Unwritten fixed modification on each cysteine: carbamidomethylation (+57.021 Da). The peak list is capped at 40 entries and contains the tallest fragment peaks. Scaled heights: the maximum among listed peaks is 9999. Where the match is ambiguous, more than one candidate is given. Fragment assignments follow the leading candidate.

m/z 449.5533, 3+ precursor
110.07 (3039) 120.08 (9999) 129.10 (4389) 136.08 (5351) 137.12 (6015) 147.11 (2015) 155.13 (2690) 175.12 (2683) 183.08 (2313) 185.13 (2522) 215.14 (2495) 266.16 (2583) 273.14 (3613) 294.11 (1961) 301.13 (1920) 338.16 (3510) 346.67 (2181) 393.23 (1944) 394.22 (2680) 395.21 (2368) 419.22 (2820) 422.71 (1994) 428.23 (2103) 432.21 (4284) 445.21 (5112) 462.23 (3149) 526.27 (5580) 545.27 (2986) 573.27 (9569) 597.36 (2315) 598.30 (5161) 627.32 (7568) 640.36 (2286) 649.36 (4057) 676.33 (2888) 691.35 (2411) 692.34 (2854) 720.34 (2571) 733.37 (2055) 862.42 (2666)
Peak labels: y1 (155.13), y4 (526.27), y5 (627.32), b3 (445.21), b4 (573.27), b5 (720.34), y1-H2O (137.12), y2-NH3 (266.16), y3-H2O (393.23), y3-NH3 (394.22), a4 (545.27), a5 (692.34), immonium F (120.08), immonium Y (136.08)
Top hit: YR(+10)DQFTDQQK(+8) [0.99]
Molecular formula: C45[13C]12H85N11[15N]6O20
Monoisotopic mass: 1345.6381 Da
Mass error: -0.1 ppm
Matched intensity: 48%
Bond coverage: 5 of 9
From protein: Unconventional myosin-Ib (MYO1B, O43795)
Protein positions: 926-935
Protein's organism: Homo sapiens
Precursor neutral mass: 1345.638 Da
Order taken from the database: Y1-D3, D7-Q9

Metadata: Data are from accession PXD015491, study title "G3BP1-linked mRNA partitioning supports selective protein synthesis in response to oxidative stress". Sample species: Homo sapiens. Sample details: strain: PC-3; material: cells; extract: streptavidin pull-down of APEX-biotinylated proteins; silac mix: light empty-vector APEX control and heavy APEX-G3BP1. The proteins underwent trypsin digestion. Instrument used: Orbitrap Fusion Lumos. Fragmentation used: HCD.